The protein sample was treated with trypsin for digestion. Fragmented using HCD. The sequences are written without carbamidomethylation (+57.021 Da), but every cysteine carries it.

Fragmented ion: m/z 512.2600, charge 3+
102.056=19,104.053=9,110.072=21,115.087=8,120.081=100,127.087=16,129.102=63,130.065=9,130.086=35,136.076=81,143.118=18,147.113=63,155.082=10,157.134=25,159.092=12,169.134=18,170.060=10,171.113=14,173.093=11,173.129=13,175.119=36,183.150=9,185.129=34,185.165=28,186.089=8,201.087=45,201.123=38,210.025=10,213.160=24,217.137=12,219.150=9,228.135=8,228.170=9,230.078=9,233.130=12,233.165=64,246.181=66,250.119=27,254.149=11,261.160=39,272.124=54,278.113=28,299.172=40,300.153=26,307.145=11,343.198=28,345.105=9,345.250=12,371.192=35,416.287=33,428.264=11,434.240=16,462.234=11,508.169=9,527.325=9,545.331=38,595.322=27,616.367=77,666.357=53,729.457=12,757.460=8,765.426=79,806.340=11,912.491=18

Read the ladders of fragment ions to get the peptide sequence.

The precursor at m/z 512.2600, charge 3+, has a neutral mass of 1533.758 Da.

y ladder (C-terminus first), start = water + proton (19.018):
y1 147.113: +128.095 = K
y2 246.181: +99.068 = V
y3 345.250: +99.069 = V
y4 416.287: +71.037 = A
y5 545.331: +129.044 = E
y6 616.367: +71.036 = A
y7 729.457: +113.090 = L/I
From the final y ion to the full peptide (MH+): 805.31 = unidentified residues

The b ions, taken from the N-terminus, build up from a proton (1.007):
b2 185.129: +184.122 = a gap (could be A + L/I, in either order)
b3 299.172: +114.043 = N
b4 462.234: +163.062 = Y
b 806.340: +344.106 = unidentified residues

Sequence with mass gaps: [184.122]NY[344.106]LAEAVVK. Mass does not tell L from I, so L stands for either.

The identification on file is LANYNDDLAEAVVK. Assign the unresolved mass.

The gap of 184.122 is LA, calculated 184.121.
The gap of 344.106 is NDD, calculated 344.097.
The peptide's calculated mass is 1533.767 Da.

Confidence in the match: 0.90
Assigned peaks:
  147.113 y1
  246.181 y2
  345.250 y3
  173.129 y3²⁺
  416.287 y4
  545.331 y5
  616.367 y6
  729.457 y7
  185.129 b2
  299.172 b3
  462.234 b4
  806.340 b7
  129.102 y1-H2O
  130.086 y1-NH3
  228.170 y2-H2O
  157.134 a2
  434.240 a4
  272.124 int. AEA
  300.153 int. DLA
  345.105 int. NDD
  371.192 int. AEAV
  508.169 int. YNDD
  102.056 immonium E
  136.076 immonium Y